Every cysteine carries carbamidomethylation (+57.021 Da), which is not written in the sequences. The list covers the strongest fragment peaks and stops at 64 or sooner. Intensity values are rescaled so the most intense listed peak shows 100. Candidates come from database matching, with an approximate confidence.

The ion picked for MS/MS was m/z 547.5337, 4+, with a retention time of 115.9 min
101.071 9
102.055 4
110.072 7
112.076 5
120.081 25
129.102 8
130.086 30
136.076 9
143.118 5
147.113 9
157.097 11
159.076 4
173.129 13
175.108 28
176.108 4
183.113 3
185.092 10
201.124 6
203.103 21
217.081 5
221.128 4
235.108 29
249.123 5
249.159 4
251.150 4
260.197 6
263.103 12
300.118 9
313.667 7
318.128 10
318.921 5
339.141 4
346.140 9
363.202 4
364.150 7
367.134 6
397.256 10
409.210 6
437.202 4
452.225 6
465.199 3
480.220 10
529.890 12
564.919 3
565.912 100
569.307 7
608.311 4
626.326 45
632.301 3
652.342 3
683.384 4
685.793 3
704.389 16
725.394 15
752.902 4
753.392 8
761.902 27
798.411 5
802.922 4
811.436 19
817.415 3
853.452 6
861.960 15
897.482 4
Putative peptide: TTDFTVDSRPLTQVGGDHIK [99%]
Modified residues: none
Molecular formula: C94H151N27O33
Monoisotopic mass: 2186.0968 Da
Matched intensity: 70%
Bond coverage: 13 of 19
Protein match: Filamin-B (FLNB, O75369)
Protein positions: 1248-1267
Order taken from the database: S8-T12, G16-D17
Explained peaks: 101.071 immonium Q, 110.072 immonium H, 120.081 immonium F, 129.102 y1-H2O, 130.086 y1-NH3, 147.113 y1, 157.097 internal VG, 173.129 internal TV-CO, 175.108 a2, 183.113 internal TV-H2O, 185.092 b2-H2O, 201.124 internal TV, 203.103 b2, 217.081 internal TD, 221.128 internal FT-CO, 235.108 internal DF-CO, 249.123 internal FT, 251.150 internal HI, 260.197 y2, 263.103 internal DF, 300.118 b3-H2O, 313.667 y6 2+, 318.128 b3, 346.140 internal TDF-H2O, 363.202 y7 2+, 364.150 internal TDF, 367.134 internal GGDH, 397.256 y3, 437.202 a4, 465.199 b4, 569.307 y5, 608.311 y6-H2O, 626.326 y6, 704.389 y13 2+, 725.394 y7, 752.902 y14-H2O 2+, 753.392 y14-NH3 2+, 761.902 y14 2+, 802.922 y15-NH3 2+, 811.436 y15 2+, 853.452 y8, 861.960 y16 2+

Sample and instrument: Sample origin: Homo sapiens. Fragmentation was done with HCD.